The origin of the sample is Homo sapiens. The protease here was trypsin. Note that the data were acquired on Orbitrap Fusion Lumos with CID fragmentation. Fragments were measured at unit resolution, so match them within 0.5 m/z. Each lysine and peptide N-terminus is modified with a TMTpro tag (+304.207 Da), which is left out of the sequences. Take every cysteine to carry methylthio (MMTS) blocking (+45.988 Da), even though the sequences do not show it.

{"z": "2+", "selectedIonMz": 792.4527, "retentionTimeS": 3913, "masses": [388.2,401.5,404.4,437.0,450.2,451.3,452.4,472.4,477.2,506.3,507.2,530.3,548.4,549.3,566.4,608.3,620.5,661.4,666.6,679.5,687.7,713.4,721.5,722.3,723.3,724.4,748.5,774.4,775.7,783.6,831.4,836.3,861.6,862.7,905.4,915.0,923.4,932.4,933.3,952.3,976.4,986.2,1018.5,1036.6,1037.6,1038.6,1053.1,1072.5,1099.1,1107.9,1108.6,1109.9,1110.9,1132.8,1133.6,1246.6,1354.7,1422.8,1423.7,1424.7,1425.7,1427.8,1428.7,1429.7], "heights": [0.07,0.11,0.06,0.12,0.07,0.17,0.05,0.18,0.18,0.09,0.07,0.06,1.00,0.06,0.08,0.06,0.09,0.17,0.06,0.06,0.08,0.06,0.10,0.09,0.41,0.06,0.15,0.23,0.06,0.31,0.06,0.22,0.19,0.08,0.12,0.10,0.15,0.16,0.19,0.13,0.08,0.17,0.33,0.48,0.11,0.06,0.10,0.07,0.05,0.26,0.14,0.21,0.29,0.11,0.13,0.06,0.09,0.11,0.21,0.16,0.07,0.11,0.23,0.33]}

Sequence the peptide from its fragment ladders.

Converting the precursor at m/z 792.4527 (2+) to neutral mass gives 1582.891 Da.

For the y series, read from the C-terminus and start from water plus a proton (19.018):
y1 451.3: +432.3 = K(+304.21)
y2 548.4: +97.1 = P
y3 661.4: +113.0 = L/I
y4 748.5: +87.1 = S
y5 861.6: +113.1 = L/I
Gap from the last y ion to MH+: 722.3 = a stretch that the mass alone does not identify

Reading the b ions from the N-terminus, with a proton (1.007) as the start:
b2 477.2: +476.2 = a gap that fits A + T, or D + G, after taking off the terminal +304.21 (order open)
b3 608.3: +131.1 = M
b4 723.3: +115.0 = D
b5 836.3: +113.0 = L/I
b6 923.4: +87.1 = S
b7 1036.6: +113.2 = L/I
b8 1133.6: +97.0 = P
The last b ion falls 432.3 short of MH+ minus water, which corresponds to K(+304.21)

Combined: [476.2]MDLSLPK. These steps give only the mass of each gap. L is written for L/I.

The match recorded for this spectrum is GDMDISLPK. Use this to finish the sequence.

Gap 476.2 -> [+304.2071]-GD (476.256)
The peptide's calculated mass is 1582.889 Da.

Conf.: 99%
Marked peaks: y1 = 451.3, y1 isotope = 452.4, b2 = 477.2, y2-H2O = 530.3, y2 = 548.4, y2 isotope = 549.3, b3 = 608.3, y3 = 661.4, b4 = 723.3, b4 isotope = 724.4, y4 = 748.5, precursor-H2O^2 = 783.6, b5 = 836.3, y5 = 861.6, y5 isotope = 862.7, b6-H2O = 905.4, b6 = 923.4, b7-H2O = 1018.5, b7 = 1036.6, b7 isotope = 1037.6, b8 = 1133.6